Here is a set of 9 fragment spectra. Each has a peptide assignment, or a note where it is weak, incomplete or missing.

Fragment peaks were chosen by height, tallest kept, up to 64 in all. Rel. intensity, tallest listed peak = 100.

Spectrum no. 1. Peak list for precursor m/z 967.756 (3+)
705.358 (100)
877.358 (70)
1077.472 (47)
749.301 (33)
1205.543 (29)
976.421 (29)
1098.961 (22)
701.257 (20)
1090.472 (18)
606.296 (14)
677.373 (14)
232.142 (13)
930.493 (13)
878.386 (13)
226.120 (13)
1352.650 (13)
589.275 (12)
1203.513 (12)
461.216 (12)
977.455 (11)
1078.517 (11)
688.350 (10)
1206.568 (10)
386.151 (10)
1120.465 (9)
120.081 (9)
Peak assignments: y2 = 232.142; y4 = 461.216; y5 = 589.275; y6 = 749.301; y7 = 877.358; y8 = 976.421; y9 = 1077.472; y10 = 1205.543; y19++ = 1098.961; b5 = 606.296; b6 = 705.358; b2-H2O++ = 120.081; int(PQ) = 226.120; int(PQC(cam)) = 386.151; int(PQC(cam)AED) = 701.257
Hits:
1. KQADYVPQC(cam)AEDGSFQTVQC(cam)QNDGR | 90%
Formula: C118H181N37O45S2; Monoisotopic mass: 2900.2454 Da; Intensity explained: 76%; Source protein: Thyroglobulin (TG, P01266); Measured neutral mass: 2900.246 Da

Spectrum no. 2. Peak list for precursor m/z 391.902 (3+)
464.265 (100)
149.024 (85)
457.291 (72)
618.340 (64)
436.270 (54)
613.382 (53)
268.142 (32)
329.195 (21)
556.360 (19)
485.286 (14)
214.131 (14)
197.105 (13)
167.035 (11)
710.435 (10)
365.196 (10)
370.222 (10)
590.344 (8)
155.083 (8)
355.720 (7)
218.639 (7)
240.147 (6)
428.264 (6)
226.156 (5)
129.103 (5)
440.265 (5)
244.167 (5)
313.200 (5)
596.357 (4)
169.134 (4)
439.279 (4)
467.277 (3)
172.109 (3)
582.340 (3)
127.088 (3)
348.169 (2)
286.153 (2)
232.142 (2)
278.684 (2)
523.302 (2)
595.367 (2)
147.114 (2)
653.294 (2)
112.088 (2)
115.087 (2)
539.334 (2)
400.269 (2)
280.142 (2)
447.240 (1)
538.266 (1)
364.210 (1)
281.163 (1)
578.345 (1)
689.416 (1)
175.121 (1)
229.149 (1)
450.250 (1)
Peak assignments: y1 = 147.114; y2 = 244.167; y3 = 400.269; y4 = 457.291; y4++ = 229.149; y5 = 556.360; y5++ = 278.684; y6 = 613.382; y7 = 710.435; y7++ = 355.720; b2 = 268.142; b3 = 365.196; b4 = 464.265; b5++ = 281.163; b6 = 618.340; y1-H2O = 129.103; y2-H2O = 226.156; y4-H2O = 439.279; y4-NH3 = 440.265; y5-NH3 = 539.334; y6-NH3 = 596.357; b3-NH3 = 348.169; b4-NH3 = 447.240; a2 = 240.147; a4 = 436.270; a6 = 590.344; int(PG-CO) = 127.088; int(PG) = 155.083; int(GR) = 214.131; int(VGR) = 313.200; int(GVGR) = 370.222; int(PGVGR) = 467.277; imm(R-NH3) = 112.088
Hits:
1. (pyro)-QRPVPGVGRPK | 99%
Formula: C52H88N18O13; Monoisotopic mass: 1172.6778 Da; Intensity explained: 74%; Source protein: Unconventional myosin-If (MYO1F, O00160); Measured neutral mass: 1172.684 Da

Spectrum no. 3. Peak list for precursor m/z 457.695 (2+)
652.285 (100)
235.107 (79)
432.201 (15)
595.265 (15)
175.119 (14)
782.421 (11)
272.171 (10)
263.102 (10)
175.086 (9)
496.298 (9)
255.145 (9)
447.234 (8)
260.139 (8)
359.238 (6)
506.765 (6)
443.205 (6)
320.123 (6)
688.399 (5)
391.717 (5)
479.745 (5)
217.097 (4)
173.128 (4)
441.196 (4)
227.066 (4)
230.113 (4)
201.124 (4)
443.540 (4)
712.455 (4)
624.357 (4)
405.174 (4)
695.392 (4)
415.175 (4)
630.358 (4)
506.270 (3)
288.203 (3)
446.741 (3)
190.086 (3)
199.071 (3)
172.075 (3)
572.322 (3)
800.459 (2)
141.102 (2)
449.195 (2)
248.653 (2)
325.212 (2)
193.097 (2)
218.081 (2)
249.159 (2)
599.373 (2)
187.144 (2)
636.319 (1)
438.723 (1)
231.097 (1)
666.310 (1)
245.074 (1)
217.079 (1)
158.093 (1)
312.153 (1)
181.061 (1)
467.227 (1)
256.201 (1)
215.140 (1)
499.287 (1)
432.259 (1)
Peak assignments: y1 = 175.119; y2 = 272.171; y3 = 432.201; y4 = 595.265; y5 = 652.285; b2 = 263.102; b3 = 320.123; y1-NH3 = 158.093; y2-NH3 = 255.145; y3-NH3 = 415.175; a2 = 235.107
Hits:
1. DFGYC(cam)PR | 98%
Formula: C40H55N11O12S; Monoisotopic mass: 913.3752 Da; Intensity explained: 59%; Measured neutral mass: 913.375 Da

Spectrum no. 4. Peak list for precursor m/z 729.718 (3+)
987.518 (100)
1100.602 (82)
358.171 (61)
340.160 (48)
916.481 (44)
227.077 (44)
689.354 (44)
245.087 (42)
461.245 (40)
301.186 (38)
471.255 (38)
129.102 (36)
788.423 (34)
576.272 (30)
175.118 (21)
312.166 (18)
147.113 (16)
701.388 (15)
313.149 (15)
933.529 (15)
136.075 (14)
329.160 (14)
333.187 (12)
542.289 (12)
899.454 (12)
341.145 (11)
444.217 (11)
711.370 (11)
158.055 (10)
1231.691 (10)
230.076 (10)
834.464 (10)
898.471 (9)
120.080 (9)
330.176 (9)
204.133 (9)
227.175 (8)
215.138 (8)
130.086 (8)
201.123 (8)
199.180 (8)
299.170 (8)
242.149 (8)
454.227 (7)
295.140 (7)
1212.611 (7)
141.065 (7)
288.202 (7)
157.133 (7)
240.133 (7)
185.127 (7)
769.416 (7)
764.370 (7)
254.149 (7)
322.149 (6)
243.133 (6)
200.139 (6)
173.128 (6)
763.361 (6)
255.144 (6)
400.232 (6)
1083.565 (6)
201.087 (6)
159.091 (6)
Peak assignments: y1 = 175.118; y3 = 333.187; y4 = 461.245; y5 = 576.272; y6 = 689.354; y7 = 788.423; y8 = 916.481; y9 = 987.518; y10 = 1100.602; y8-H2O = 898.471; y8-NH3 = 899.454; y10-NH3 = 1083.565; y10-NH3++ = 542.289; b3-NH3 = 340.160; int(LA-CO) = 157.133; int(SI-CO) = 173.128; int(LA) = 185.127; int(IL-CO) = 199.180; int(EA) = 201.087; int(SI) = 201.123; int(IL) = 227.175; int(AQV) = 299.170
Hits:
1. REAEMRNSILAQVLDQSAR | 99%
Formula: C89H155N31O31S; Monoisotopic mass: 2186.1226 Da; Intensity explained: 48%; Source protein: Programmed cell death protein 5 (PDCD5, O14737); Measured neutral mass: 2186.132 Da

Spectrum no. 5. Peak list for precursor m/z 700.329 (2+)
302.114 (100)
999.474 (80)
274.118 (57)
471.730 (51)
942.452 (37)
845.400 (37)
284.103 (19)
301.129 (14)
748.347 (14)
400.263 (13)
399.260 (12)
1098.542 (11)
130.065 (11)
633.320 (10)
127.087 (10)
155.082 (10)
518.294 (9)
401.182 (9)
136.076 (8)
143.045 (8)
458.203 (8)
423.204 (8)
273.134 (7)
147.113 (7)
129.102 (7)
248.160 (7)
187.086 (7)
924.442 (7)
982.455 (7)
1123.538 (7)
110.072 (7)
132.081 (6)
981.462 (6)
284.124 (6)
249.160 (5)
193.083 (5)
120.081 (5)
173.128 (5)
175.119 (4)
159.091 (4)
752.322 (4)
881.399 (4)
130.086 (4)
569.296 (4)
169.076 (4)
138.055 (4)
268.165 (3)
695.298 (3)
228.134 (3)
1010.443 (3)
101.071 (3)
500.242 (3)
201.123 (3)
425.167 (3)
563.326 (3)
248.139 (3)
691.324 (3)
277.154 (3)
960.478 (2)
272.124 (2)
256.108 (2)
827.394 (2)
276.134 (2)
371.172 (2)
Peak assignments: y1 = 147.113; y2 = 248.160; y5 = 518.294; y6 = 633.320; y7 = 748.347; y8 = 845.400; y8++ = 423.204; y9 = 942.452; y9++ = 471.730; y10 = 999.474; y10++ = 500.242; y11 = 1098.542; b2 = 302.114; b3 = 401.182; b4 = 458.203; y1-H2O = 129.102; y1-NH3 = 130.086; y8-H2O = 827.394; y9-H2O = 924.442; y10-H2O = 981.462; y10-NH3 = 982.455; b2-H2O = 284.103; a2 = 274.118; precursor-H2O++ = 691.324; int(GP-CO) = 127.087; int(GP) = 155.082; int(VT-CO) = 173.128; int(VT) = 201.123; int(PPN(deam)D) = 425.167; imm(W) = 159.091
Hits:
1. DWVGPPN(deam)DNGVTK | 98%
Formula: C61H90N16O22; Monoisotopic mass: 1398.6416 Da; Intensity explained: 75%; Measured neutral mass: 1398.643 Da

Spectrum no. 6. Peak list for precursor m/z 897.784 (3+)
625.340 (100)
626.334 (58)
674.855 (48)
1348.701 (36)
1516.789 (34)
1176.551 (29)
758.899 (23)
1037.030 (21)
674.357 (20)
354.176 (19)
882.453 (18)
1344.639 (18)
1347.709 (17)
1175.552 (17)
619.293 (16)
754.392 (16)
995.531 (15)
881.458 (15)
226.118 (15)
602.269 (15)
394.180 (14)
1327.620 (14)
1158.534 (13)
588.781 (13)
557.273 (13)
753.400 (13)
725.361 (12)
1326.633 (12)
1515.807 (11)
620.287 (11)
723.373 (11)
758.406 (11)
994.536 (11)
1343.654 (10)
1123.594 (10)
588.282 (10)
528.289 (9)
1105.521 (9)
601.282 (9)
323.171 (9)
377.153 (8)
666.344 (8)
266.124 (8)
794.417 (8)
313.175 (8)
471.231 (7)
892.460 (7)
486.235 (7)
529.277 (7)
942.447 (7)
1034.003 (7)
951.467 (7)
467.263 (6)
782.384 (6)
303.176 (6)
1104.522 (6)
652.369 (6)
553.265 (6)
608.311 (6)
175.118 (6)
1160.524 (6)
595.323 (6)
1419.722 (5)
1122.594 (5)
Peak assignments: y1 = 175.118; y2 = 303.176; y4 = 528.289; y5 = 625.340; y5++ = 313.175; y6 = 753.400; y7 = 881.458; y8 = 994.536; y9 = 1122.594; y10++ = 626.334; y11 = 1348.701; y11++ = 674.855; y12 = 1419.722; y13 = 1516.789; y13++ = 758.899; y14++ = 794.417; y18++ = 1037.030; b2 = 266.124; b3 = 394.180; b5 = 619.293; b8++ = 471.231; b9 = 1104.522; b10 = 1175.552; b10++ = 588.282; b12 = 1343.654; b18++ = 1034.003; y5-NH3 = 608.311; y11-NH3++ = 666.344; b3-NH3 = 377.153; b5-H2O = 601.282; b5-NH3 = 602.269; b10-NH3 = 1158.534; b12-NH3 = 1326.633; int(QP) = 226.118; int(PQP) = 323.171; int(QPQ) = 354.176; int(LQQP) = 467.263; int(PPQY) = 486.235; int(PPQYA) = 557.273; b10++ iso1 = 588.781
Hits:
1. QHQPQPPQYAPAPQ(deam)QLQQPPQQR | 45%
2. QHQPQPPQYAPAPQQ(deam)LQQPPQQR | 25%
3. QHQPQPPQYAPAPQQLQ(deam)QPPQQR | 20%
4. QHQPQPPQYAPAPQQLQQ(deam)PPQQR | 5%
The fragments leave the site open.
Source protein: GRB2-related adapter protein 2 (GRAP2, O75791); Measured neutral mass: 2690.330 Da

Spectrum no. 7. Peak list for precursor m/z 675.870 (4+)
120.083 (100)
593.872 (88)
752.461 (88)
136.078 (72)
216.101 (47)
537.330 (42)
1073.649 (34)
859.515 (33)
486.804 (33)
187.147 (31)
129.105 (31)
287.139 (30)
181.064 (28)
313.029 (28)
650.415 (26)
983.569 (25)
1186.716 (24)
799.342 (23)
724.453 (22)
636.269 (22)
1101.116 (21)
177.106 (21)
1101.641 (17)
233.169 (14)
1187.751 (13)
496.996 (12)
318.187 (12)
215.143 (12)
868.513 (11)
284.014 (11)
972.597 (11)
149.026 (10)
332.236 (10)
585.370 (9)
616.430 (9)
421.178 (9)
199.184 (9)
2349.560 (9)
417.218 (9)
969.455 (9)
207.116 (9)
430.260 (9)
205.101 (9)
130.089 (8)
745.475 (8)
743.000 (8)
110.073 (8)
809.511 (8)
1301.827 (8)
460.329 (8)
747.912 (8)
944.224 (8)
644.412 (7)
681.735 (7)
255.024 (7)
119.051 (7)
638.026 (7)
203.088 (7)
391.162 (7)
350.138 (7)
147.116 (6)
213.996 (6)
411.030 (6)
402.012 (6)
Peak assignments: y1 = 147.116; y3 = 332.236; y4 = 460.329; y6 = 616.430; y7 = 745.475; y8 = 859.515; y8++ = 430.260; y9 = 972.597; y9++ = 486.804; y10 = 1073.649; y10++ = 537.330; y11++ = 593.872; y12++ = 650.415; y14++ = 752.461; y18++ = 983.569; y1-H2O = 129.105; y1-NH3 = 130.089; int(GF-CO) = 177.106; int(LT-CO) = 187.147; int(GF) = 205.101; int(LT) = 215.143; int(SQ) = 216.101; int(SQA) = 287.139; int(IGF) = 318.187; int(YAD) = 350.138; int(AYAD) = 421.178; imm(F) = 120.083; imm(Y) = 136.078
Hits:
1. KRSQAYADYIGFILTLNEGVKGKK selected as M+1 | 55%
2. KRSQ(deam)AYADYIGFILTLNEGVKGKK | 35%
Either deamidation, or the instrument picked a heavier isotope.
Source protein: Serine/threonine-protein phosphatase 2A activator (PTPA, Q15257); Measured neutral mass: 2699.451 Da (M+1 peak)

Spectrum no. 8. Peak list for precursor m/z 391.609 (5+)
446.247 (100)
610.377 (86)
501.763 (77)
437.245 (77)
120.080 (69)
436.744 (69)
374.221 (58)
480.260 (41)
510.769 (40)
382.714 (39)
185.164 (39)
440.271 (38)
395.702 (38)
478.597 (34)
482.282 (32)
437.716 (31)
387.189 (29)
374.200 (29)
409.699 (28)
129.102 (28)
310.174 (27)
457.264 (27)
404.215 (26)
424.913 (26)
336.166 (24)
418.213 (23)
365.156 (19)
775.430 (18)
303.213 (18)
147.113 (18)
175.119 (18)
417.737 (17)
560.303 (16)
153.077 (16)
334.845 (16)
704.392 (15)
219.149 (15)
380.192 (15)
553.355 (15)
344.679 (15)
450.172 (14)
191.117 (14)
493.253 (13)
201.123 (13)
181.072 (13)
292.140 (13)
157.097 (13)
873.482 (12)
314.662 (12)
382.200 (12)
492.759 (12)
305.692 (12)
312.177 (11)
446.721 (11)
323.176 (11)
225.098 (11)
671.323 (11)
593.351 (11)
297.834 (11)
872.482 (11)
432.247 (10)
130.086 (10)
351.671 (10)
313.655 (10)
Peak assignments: y1 = 147.113; y2 = 303.213; y3 = 440.271; y4 = 553.355; y5 = 610.377; y5++ = 305.692; y6++ = 374.221; y7++ = 417.737; y8++ = 446.247; y8+++ = 297.834; y9++ = 510.769; y10++ = 560.303; b1 = 181.072; b6++ = 344.679; b7++ = 418.213; y1-H2O = 129.102; y1-NH3 = 130.086; y5-NH3 = 593.351; y8-H2O = 873.482; y8-H2O++ = 437.245; y9-H2O++ = 501.763; b2-NH3 = 292.140; b6-NH3 = 671.323; b6-NH3++ = 336.166; b7-NH3++ = 409.699; a1 = 153.077; int(SH) = 225.098; int(PPNA) = 380.192; imm(F) = 120.080
Hits:
1. (carb)-HKPPNAFVEGSHGIHRK | 99%
Formula: C86H132N30O23; Monoisotopic mass: 1953.0082 Da; Intensity explained: 53%; Source protein: AP-2 complex subunit beta (AP2B1, P63010); Measured neutral mass: 1953.009 Da

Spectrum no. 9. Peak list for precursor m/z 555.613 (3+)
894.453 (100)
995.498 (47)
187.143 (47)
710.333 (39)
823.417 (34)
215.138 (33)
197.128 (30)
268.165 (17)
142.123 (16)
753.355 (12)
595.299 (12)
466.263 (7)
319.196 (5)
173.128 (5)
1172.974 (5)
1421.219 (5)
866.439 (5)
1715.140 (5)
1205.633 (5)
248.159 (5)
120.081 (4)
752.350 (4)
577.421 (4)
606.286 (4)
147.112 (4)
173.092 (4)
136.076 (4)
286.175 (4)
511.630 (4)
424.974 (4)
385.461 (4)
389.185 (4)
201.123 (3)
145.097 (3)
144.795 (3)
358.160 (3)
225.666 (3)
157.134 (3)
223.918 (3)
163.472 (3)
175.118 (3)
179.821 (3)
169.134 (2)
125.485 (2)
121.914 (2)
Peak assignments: y1 = 147.112; y2 = 248.159; y3 = 319.196; y4 = 466.263; y6 = 710.333; y7 = 823.417; y8 = 894.453; y9 = 995.498; int(TA-CO) = 145.097; int(TA) = 173.092; int(IT-CO) = 187.143; int(IT-H2O) = 197.128; int(IT) = 215.138; int(ITA-H2O) = 268.165; int(ITA) = 286.175; int(LDE) = 358.160; imm(F) = 120.081
Hits:
1. (ac)-QEEKITALDEFATK | 98%
Formula: C73H117N17O27; Monoisotopic mass: 1663.8305 Da; Intensity explained: 75%; Source protein: Spectrin alpha chain, non-erythrocytic 1 (SPTAN1, Q13813); Measured neutral mass: 1663.817 Da

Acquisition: The sample was prepared from Homo sapiens. Fragmentation technique: HCD.